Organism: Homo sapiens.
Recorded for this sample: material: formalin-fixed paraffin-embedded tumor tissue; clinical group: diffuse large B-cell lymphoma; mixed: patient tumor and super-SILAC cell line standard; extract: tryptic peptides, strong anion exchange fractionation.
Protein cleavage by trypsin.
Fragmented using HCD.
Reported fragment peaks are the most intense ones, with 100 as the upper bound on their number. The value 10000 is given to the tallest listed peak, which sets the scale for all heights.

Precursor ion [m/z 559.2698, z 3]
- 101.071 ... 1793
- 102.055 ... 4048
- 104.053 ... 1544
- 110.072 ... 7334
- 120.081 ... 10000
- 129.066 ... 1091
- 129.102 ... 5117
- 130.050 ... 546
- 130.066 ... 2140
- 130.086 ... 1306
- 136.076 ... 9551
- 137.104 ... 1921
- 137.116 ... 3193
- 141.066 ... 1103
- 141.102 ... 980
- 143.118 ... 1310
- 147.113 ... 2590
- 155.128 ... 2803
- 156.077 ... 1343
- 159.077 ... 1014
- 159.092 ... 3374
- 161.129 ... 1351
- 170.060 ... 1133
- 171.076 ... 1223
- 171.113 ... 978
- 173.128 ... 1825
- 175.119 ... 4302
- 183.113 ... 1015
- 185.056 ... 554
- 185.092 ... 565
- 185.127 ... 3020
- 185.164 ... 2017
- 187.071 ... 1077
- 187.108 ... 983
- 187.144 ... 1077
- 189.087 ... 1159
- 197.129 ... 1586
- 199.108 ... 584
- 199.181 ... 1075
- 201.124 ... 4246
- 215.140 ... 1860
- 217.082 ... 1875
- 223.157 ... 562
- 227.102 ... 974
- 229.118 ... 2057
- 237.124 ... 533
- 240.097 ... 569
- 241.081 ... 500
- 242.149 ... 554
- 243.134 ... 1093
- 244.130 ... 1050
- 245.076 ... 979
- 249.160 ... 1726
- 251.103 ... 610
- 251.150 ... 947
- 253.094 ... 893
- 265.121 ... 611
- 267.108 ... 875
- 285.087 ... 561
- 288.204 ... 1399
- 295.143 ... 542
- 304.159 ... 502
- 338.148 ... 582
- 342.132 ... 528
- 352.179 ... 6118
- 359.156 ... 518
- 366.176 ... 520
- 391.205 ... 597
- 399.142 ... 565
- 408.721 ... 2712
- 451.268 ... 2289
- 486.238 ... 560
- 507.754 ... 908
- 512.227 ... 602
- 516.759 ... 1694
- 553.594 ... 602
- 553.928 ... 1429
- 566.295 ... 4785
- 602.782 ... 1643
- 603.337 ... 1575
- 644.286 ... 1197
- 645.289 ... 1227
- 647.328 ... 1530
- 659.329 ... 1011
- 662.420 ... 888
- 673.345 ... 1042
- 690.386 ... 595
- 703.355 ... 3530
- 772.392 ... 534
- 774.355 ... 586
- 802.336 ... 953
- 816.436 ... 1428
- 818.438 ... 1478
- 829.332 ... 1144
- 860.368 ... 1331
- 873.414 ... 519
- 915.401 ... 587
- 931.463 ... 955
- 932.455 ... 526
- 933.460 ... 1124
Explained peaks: y(1) = 175.119, y(2) = 288.204, y(3) = 451.268, y(4) = 566.295, y(5) = 703.355, y(5)++ = 352.179, y(6) = 816.436, y(6)++ = 408.721, y(7) = 931.463, y(8)++ = 516.759, y(10)++ = 602.782, y(11)++ = 659.329, y(13)++ = 774.355, b(2) = 244.130, b(3) = 359.156, b(6) = 644.286, b(8) = 860.368, y(8)-H2O++ = 507.754, b(2)-NH3 = 227.102, b(3)-NH3 = 342.132, b(3)-H2O++ = 171.076, precursor-NH3+++ = 553.594, N[Deamidated]LH internal = 366.176, H immonium = 110.072, Y immonium = 136.076
Top candidate: KDDLGDTN[Deamidated]LHDYLR, probability 0.99
Modified residues: deamidation on N8
Formula: C71H110N20O27
Theoretical neutral mass: 1674.7849 Da
Mass error: +1.6 ppm
Bond coverage: 12 of 13
Protein match: GTPase IMAP family member 4 (GIMAP4, Q9NUV9)
Location: 156-169
Measured neutral mass: 1674.788 Da